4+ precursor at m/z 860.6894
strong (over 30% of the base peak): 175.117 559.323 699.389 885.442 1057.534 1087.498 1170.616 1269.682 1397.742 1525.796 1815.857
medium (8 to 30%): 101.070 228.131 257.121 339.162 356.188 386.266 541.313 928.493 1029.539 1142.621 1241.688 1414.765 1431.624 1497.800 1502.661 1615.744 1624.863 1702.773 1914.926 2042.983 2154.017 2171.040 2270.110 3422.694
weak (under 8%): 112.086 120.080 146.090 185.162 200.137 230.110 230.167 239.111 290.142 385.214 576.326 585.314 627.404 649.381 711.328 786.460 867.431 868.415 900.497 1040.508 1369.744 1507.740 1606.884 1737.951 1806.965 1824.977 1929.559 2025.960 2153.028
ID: (tmt)-RPTDTQELVQQVLSLATQDSDNPDLRDR
Estimated confidence: 99%
Mods: a TMT 6/10/11-plex tag on the N-terminus | Calculated mass: 3438.7542 Da | Intensity explained: 91% | Backbone bonds with an ion: 18 of 27 | Protein's organism: Nematostella vectensis
Assigned peaks: {"imm Q": 101.070, "imm R-17": 112.086, "y1": 175.117, "int VQ-28": 200.137, "int VQ": 228.131, "int TQ": 230.110, "whole tag": 230.167, "int QQ": 257.121, "y2": 290.142, "int VQQ": 356.188, "int DLR": 385.214, "b1": 386.266, "y4-18": 541.313, "y4": 559.323, "b4": 699.389, "y7-18": 867.431, "y7-17": 868.415, "y7": 885.442, "a6": 900.497, "b6": 928.493, "a7": 1029.539, "b7-17": 1040.508, "b7": 1057.534, "y9": 1087.498, "a8": 1142.621, "b8": 1170.616, "a9": 1241.688, "b9": 1269.682, "a10": 1369.744, "b10": 1397.742, "y12": 1431.624, "a11": 1497.800, "y13": 1502.661, "b11": 1525.796, "y14": 1615.744, "b12": 1624.863, "y15": 1702.773, "b13": 1737.951, "b14-18": 1806.965, "y16": 1815.857, "b14": 1824.977, "y17": 1914.926, "y18-17": 2025.960, "y18": 2042.983, "y19-18": 2153.028, "y19-17": 2154.017, "y19": 2171.040, "y20": 2270.110}

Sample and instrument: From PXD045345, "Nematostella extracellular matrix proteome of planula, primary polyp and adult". The material is from Nematostella vectensis. Digestion enzyme: trypsin. MS instrument: Q Exactive.